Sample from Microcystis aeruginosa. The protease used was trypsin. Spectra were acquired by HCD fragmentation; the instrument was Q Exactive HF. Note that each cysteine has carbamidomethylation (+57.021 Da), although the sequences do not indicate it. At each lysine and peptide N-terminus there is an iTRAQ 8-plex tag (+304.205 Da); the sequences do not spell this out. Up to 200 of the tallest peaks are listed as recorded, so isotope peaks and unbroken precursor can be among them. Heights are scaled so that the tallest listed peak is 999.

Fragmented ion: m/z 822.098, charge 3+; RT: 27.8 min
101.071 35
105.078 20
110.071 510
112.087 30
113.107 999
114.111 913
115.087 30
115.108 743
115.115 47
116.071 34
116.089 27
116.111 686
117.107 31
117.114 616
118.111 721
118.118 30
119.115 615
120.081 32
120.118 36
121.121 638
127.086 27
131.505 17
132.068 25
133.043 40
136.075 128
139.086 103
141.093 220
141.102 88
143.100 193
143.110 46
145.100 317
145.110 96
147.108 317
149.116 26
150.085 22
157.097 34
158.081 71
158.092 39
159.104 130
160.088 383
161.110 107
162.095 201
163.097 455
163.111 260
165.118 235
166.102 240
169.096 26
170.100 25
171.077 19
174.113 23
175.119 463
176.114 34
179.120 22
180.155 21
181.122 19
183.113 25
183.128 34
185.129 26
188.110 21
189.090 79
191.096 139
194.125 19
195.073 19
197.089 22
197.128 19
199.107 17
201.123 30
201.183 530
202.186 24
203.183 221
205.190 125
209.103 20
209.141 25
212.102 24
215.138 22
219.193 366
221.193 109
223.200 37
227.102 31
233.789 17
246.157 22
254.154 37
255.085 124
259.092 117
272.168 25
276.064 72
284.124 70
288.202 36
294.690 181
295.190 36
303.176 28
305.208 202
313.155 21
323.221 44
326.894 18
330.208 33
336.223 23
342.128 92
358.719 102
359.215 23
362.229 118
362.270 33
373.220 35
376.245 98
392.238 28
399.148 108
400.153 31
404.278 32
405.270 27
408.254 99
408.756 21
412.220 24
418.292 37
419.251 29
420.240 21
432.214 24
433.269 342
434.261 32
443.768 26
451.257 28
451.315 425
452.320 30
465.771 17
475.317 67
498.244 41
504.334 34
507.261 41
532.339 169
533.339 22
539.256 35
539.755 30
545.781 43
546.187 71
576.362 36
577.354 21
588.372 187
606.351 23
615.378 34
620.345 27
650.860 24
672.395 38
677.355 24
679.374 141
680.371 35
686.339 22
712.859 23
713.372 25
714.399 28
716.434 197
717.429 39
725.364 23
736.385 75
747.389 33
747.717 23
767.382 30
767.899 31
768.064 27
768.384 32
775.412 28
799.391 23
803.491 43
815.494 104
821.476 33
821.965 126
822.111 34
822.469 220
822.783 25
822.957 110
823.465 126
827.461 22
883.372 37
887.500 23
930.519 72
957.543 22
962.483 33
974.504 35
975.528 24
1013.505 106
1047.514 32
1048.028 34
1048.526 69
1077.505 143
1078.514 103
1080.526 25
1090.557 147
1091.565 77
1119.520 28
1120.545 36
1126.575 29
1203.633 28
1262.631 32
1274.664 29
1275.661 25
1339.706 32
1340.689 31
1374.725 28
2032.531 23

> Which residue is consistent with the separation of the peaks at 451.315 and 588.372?
For a gap of 137.057, the match is histidine (H), with residue mass 137.059.

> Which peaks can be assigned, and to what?
Imm-Q = 101.071, Imm-H = 110.071, reporter ion = 113.107, reporter ion = 114.111, reporter ion = 115.108, reporter ion = 115.115, reporter ion = 116.111, reporter ion = 117.107, reporter ion = 117.114, reporter ion = 118.111, reporter ion = 118.118, reporter ion = 119.115, reporter ion = 120.118, reporter ion = 121.121, Imm-C(cam) = 133.043, internal-GPE = 284.124, y2^2+ = 294.690, y2^2+ isotope = 295.190, cleaved tag = 305.208, y3^2+ = 330.208, internal-PED = 342.128, y4^2+ = 358.719, internal-GPED = 399.148, internal-GPED isotope = 400.153, a1 = 405.270, y5^2+ = 408.254, y5^2+ isotope = 408.756, b1 = 433.269, y1 = 451.315, y1 isotope = 452.320, y6^2+ = 465.771, a2 = 504.334, b2 = 532.339, b2 isotope = 533.339, y7^2+ = 545.781, y2 = 588.372, b4-CH4SO = 672.395, b3 = 679.374, y4 = 716.434, b4 = 736.385, y5 = 815.494, y6 = 930.519, b6 = 962.483, b7 = 1077.505, b7 isotope = 1078.514, y7 = 1090.557, y7 isotope = 1091.565, y8 = 1203.633, y9 = 1274.664, y9 isotope = 1275.661, b10 = 1374.725

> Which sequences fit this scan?
QVM[Oxidation]GPEDIAICDVGAHK
Certainty: almost certain